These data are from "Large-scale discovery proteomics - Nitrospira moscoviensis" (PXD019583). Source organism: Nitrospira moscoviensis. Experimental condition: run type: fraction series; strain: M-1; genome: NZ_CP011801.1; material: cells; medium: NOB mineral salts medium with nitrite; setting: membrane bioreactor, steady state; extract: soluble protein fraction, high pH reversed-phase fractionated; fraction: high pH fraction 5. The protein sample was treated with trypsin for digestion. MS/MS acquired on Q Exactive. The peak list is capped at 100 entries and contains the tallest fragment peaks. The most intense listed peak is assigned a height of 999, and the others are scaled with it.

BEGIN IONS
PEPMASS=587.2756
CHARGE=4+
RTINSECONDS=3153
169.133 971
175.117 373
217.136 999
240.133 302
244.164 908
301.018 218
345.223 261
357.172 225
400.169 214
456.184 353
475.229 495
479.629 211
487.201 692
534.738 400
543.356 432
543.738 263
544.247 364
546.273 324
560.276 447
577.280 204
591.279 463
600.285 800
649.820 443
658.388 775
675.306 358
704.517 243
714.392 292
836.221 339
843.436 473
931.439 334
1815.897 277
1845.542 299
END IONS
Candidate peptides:
1) EC[Carbamidomethyl]NHRFELLVQGSTEAAC[Carbamidomethyl]PK, 90%
Chemical formula: C98H156N30O33S2
Monoisotopic mass: 2345.0893 Da
Precursor mass error: -6.8 ppm
Matched intensity: 37%
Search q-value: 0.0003
Protein match: Putative regulatory protein FmdB zinc ribbon domain-containing protein (NITMOv2_2379, A0A0K2GD51)
Residues: 10-29
Precursor neutral mass: 2345.073 Da
Order taken from the database: E1-E7, Q11-T14, A17-C18, P19-K20
Marked peaks:
m/z 244.164: y2+
m/z 600.285: b9++
m/z 487.201: b7++
m/z 475.229: y4+
m/z 591.279: b9-H2O++
m/z 649.820: b10++
m/z 534.738: b8-H2O++
m/z 675.306: y6+
m/z 546.273: y5+
m/z 543.738: b8++
Further peaks fit a co-eluting peptide: IRELMAEEKDVVGLR [z=3] - y1+ 175.117, y3+ 345.223, y5+ 543.356, y6+ 658.388, b6+ 714.392, b7+ 843.436